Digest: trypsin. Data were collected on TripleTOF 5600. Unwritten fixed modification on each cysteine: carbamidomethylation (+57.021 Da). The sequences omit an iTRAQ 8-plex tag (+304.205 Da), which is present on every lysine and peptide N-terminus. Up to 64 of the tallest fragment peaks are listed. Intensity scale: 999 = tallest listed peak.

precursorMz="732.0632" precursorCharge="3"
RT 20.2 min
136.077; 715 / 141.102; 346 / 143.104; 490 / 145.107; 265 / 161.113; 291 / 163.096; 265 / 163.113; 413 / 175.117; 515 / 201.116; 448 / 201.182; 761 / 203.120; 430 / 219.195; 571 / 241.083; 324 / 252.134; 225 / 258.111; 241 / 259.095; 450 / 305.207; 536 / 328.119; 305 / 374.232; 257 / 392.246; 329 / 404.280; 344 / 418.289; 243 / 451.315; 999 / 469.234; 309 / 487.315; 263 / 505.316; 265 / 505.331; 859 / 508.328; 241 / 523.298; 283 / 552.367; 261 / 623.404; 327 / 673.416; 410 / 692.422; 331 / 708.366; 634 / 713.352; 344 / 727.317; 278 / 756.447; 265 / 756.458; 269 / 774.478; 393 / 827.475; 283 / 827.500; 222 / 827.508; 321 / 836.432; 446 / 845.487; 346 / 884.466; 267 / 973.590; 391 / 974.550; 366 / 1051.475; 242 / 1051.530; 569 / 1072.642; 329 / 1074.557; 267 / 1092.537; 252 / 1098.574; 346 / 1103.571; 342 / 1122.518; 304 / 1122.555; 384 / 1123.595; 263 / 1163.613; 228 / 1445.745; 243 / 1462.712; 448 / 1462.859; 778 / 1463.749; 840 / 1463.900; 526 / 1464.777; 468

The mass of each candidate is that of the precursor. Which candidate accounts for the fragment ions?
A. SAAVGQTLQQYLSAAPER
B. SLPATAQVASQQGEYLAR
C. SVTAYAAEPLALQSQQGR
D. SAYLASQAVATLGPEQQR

Answer: B
Matched ions (b and y): 2 for A, 11 for B, 2 for C and 3 for D.

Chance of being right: 99%
Ion assignments:
imm. Y: 136.08
y1: 175.12
b1: 392.25
b2-H2O: 487.32
b2: 505.33
b4: 673.42
y6: 708.37
b5-H2O: 756.46
b5: 774.48
b6-H2O: 827.50
y7: 836.43
b6: 845.49
y9: 1051.53
b8: 1072.64
y10: 1122.56